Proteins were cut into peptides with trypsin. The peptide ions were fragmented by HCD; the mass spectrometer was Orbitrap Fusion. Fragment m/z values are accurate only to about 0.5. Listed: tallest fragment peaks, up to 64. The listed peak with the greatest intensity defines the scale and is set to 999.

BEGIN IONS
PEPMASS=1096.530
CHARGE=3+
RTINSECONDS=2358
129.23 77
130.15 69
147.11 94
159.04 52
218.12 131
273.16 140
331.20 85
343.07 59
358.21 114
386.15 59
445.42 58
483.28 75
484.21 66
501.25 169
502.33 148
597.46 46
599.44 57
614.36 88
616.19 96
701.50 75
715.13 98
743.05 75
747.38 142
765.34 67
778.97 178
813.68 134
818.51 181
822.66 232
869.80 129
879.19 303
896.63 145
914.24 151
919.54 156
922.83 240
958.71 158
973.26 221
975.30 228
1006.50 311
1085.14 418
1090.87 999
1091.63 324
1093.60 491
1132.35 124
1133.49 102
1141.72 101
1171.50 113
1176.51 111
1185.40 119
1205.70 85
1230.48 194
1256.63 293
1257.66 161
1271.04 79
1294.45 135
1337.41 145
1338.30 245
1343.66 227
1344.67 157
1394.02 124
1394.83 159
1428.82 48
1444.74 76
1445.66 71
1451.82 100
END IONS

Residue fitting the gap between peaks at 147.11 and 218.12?
The spacing comes out at 71.01. That corresponds to alanine (A), residue mass 71.04.

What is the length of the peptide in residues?
It has 32 residues.

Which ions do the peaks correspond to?
147.11 [y1+], 218.12 [y2+], 331.20 [y3+], 445.42 [y4+], 502.33 [y5+], 747.38 [y7+], 818.51 [y8+], 919.54 [y9+], 1006.50 [y10+], 1093.60 [y11+], 1256.63 [y12+], 1343.66 [y13+], 1444.74 [y14+], 1230.48 [y24++], 1294.45 [y25++], 1451.82 [y28++], 159.04 [b2+], 273.16 [b3+], 386.15 [b4+], 501.25 [b5+], 614.36 [b6+], 701.50 [b7+], 1171.50 [b11+], 1428.82 [b13+], 715.13 [b13++], 778.97 [b15++], 822.66 [b16++], 879.19 [b17++], 922.83 [b18++], 973.26 [b19++], 1141.72 [b22++], 1185.40 [b23++], 1271.04 [b25++], 129.23 [y1-H2O+], 599.44 [y6-NH3+], 483.28 [b5-H2O+], 597.46 [b6-NH3+], 358.21 [a4+], 1394.02 [b27++ or y27++], 1090.87 [parent-H2O+++], 1257.66 [y12+ isotope], 1344.67 [y13+ isotope], 1445.66 [y14+ isotope]

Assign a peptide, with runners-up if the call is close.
{"ASNLDLSKERGEQGASLSTSYSSTAMNGNLAK": "99%"}

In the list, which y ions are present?
y1, y2, y3, y4, y5, y7, y8, y9, y10, y11, y12, y13, y14, y24, y25 and y28.

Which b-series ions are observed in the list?
b2, b3, b4, b5, b6, b7, b11, b13, b15, b16, b17, b18, b19, b22, b23 and b25.

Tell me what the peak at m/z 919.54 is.
m/z: 919.54 | Ion: y9+ | Description: the last 9 residues (TAMNGNLAK), charge 1+

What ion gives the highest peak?
m/z 1090.87 is labelled parent-H2O+++, which refers to the whole peptide after loss of water.